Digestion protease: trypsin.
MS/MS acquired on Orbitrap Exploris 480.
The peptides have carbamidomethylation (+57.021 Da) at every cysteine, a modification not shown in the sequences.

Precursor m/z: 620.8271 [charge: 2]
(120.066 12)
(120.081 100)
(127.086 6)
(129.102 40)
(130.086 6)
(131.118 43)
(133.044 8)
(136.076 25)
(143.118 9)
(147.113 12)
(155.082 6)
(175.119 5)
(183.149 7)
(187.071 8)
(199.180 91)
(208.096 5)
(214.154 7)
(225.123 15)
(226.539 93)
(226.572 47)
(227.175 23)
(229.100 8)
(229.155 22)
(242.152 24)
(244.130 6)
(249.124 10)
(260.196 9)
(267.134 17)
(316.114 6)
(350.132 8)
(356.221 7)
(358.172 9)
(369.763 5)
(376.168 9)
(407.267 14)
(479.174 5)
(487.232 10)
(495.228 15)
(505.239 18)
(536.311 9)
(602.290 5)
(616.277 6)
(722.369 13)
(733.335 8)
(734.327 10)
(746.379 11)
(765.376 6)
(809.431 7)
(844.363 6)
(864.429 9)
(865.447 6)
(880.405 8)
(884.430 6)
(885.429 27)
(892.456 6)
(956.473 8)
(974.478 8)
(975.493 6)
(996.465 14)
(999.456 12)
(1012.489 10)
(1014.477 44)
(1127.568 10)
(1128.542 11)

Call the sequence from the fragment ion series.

The neutral mass of the precursor (m/z 620.8271, 2+) is 1239.640 Da.

Here is the y series, read from the C-terminus and starting from water plus a proton (19.018):
y1 147.113: +128.095 = K
y2 260.196: +113.083 = L/I
y3 407.267: +147.071 = F
y4 536.311: +129.044 = E
y6 722.369: +186.058 = tentatively A + D, or E + G, order unknown
y7 885.429: +163.060 = Y
y8 1014.477: +129.048 = E
y9 1127.568: +113.091 = L/I
From: last y ion; to: whole peptide (MH+); difference: 113.08 = L/I

b series from the N-terminal end, starting value H+ (1.007):
b2 227.175: +226.168 = possibly L/I + L/I
b3 356.221: +129.046 = E

Result: LLEY(186.058 Da)EFLK, incomplete where a mass is shown. Each L may be isoleucine.

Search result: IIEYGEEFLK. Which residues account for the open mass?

GE weighs 186.064, for the gap of 186.058.
The peptide's calculated mass is 1239.639 Da.

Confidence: high, 99%
What each peak is:
  120.081 Imm-F
  129.102 y_1-H2O
  130.086 y_1-NH3
  136.076 Imm-Y
  147.113 y_1
  199.180 a_2
  227.175 b_2
  260.196 y_2
  316.114 internal GEE
  350.132 internal EYG
  356.221 b_3
  407.267 y_3
  479.174 internal EYGE
  536.311 y_4
  722.369 y_6
  885.429 y_7
  996.465 y_8-H2O
  1014.477 y_8
  1127.568 y_9